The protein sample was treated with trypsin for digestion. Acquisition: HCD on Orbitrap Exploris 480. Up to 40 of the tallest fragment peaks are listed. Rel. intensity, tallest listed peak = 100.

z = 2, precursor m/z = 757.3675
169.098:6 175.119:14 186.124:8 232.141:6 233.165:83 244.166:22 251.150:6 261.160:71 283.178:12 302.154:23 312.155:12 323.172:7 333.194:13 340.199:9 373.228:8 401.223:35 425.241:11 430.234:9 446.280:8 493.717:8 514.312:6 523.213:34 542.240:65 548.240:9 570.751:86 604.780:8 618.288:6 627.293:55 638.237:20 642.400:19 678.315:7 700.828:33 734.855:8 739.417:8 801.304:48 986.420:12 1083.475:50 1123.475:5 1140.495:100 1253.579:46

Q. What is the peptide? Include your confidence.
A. IFLGPK[Carbamidomethyl]YDC[Carbamidomethyl]MGR
Match confidence: very likely

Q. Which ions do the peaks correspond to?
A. 175.12 y1, 232.14 y2, 233.17 a2, 261.16 b2, 283.18 internal-PK[Carbamidomethyl], 340.20 internal-GPK[Carbamidomethyl], 493.72 y7++, 523.21 y4, 542.24 y8++, 570.75 y9++, 618.29 y10-H2O++, 627.29 y10++, 638.24 y5, 700.83 y11++, 801.30 y6, 986.42 y7, 1083.48 y8, 1123.48 y9-NH3, 1140.50 y9, 1253.58 y10

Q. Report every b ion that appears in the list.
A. b2.

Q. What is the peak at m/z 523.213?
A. m/z 523.213 is due to y4, that is, the last 4 residues (CMGR), charge 1+.

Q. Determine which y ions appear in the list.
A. y1, y2, y4, y5, y6, y7, y8, y9, y10 and y11.

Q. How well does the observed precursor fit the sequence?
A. m/z calculated: 757.3681. Resulting error: -0.9 ppm.